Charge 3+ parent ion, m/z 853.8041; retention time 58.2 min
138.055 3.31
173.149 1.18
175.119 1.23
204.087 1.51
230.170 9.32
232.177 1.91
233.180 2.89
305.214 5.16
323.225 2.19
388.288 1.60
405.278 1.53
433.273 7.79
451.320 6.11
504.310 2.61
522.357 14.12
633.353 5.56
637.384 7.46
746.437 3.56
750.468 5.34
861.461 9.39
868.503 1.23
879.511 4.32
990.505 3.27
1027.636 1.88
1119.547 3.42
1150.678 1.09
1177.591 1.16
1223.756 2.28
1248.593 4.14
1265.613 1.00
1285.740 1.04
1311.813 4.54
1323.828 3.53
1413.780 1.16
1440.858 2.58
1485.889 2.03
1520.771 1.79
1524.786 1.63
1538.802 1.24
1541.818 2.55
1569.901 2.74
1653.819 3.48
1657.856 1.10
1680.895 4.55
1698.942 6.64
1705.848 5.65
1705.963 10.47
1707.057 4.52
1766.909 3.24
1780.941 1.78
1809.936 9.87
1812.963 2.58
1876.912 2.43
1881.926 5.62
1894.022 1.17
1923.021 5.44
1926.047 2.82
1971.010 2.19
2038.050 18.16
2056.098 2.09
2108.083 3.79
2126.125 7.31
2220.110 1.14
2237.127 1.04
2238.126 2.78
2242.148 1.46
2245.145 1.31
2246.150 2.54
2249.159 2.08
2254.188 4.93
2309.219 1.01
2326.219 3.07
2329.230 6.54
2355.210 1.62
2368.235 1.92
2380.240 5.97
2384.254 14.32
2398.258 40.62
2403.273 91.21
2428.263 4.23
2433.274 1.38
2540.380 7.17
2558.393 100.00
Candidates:
1. [TMTpro]-QAELDEEEK[TMTpro]EIDAK[TMTpro] (99%)
Precursor mass error: +0.3 ppm | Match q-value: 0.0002 | Order not shown by the fragments: none
Fragment assignments: intact tag at 305.214, a1 at 405.278, b1 at 433.273, y1 at 451.320, b2 at 504.310, y2 at 522.357, b3 at 633.353, y3 at 637.384, b4 at 746.437, y4 at 750.468, b5 at 861.461, y5 at 879.511, b6 at 990.505, b7 at 1119.547, b8 at 1248.593, y6 at 1311.813, y7 at 1440.858, y8 at 1569.901, b9 at 1680.895, y9 at 1698.942, b10 at 1809.936, b11 at 1923.021, b12 at 2038.050, y12 at 2056.098

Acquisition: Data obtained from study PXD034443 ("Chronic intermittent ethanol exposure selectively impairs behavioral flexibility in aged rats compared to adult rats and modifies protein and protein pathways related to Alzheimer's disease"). Biological source: Rattus norvegicus. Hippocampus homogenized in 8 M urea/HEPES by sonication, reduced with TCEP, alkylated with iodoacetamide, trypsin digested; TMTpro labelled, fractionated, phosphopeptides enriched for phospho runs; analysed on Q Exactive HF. Digestion of the proteins employed trypsin. The peptides were measured on Q Exactive HF.